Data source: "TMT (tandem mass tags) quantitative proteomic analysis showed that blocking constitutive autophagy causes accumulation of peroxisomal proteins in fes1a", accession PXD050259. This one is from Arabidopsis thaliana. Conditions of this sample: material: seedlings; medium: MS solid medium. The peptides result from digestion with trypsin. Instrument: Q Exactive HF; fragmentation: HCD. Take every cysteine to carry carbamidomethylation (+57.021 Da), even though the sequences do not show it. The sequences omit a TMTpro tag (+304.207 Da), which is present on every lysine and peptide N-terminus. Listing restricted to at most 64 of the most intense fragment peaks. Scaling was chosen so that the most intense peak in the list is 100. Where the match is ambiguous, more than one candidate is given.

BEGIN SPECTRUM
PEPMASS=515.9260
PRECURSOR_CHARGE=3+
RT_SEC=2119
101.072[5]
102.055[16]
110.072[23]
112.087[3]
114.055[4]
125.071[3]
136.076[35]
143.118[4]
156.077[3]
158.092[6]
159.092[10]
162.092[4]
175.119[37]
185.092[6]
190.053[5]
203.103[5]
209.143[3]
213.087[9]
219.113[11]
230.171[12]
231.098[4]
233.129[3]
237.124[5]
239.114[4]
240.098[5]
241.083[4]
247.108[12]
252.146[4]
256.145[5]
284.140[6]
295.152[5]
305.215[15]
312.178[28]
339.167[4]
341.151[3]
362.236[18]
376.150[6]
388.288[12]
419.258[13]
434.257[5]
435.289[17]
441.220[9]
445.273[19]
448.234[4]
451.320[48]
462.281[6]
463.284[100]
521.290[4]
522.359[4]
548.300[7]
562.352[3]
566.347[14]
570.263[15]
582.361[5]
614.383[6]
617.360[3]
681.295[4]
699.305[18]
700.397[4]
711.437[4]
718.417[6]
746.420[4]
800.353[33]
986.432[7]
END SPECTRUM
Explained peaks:
175.119 y1
312.178 y2
441.220 y3
570.263 y4
699.305 y5
800.353 y6
986.432 y7
362.236 b1
463.284 b2
746.420 b4
158.092 y1-17
295.152 y2-17
681.295 y5-18
341.151 y5-18(2+)
445.273 b2-18
435.289 a2
718.417 a4
203.103 internal TE-28
213.087 internal TE-18
231.098 internal TE
256.145 internal PW-28
284.140 internal PW
102.055 immonium E
110.072 immonium H
112.087 immonium R-17
159.092 immonium W
305.215 tag ion
Candidate: GTPWTEEEHR (secure)
Chemical formula: C61[13C]7H101N17[15N]2O22 | Cleavages seen: 9 of 9 | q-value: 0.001 | Residues the ladder does not order: none